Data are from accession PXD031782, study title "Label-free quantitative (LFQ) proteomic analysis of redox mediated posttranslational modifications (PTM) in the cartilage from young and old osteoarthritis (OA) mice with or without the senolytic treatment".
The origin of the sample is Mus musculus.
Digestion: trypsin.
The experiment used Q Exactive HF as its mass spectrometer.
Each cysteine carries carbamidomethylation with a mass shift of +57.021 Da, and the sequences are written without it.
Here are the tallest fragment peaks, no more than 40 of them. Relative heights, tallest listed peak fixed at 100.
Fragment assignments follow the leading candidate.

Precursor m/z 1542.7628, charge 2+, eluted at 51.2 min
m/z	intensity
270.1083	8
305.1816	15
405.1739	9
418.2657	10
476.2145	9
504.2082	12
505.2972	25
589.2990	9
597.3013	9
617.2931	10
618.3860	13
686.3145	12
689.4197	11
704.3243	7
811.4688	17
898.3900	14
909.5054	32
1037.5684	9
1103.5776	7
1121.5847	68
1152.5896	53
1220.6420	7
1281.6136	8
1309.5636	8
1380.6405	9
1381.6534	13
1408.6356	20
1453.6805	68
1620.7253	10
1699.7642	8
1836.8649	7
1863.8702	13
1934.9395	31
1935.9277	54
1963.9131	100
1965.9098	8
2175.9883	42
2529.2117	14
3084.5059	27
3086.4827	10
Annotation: 270.1083 internal PDG, 305.1816 y3, 418.2657 y4, 504.2082 internal PDGYA, 505.2972 y5, 617.2931 internal PDGYAL, 618.3860 y6, 689.4197 y7, 811.4688 b7, 909.5054 y9, 1037.5684 b9, 1103.5776 y11-H2O, 1121.5847 y11, 1152.5896 b10, 1220.6420 y12, 1381.6534 b25-H2O²⁺, 1453.6805 b13, 1699.7642 b15-H2O, 1935.9277 a17, 1963.9131 b17, 2175.9883 b19, 2529.2117 y23, 3084.5059 precursor
Peptide: LVIDDVRPEDEGDYTFVPDGYALSLSAK
Chance of being right: 99%
Calculated monoisotopic mass: 3083.4975 Da | Precursor mass error: +4.4 ppm | Share of listed intensity explained: 76% | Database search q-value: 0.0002 | Protein match: Myosin-binding protein C, fast-type (Mybpc2, Q5XKE0) | Residues: 490-517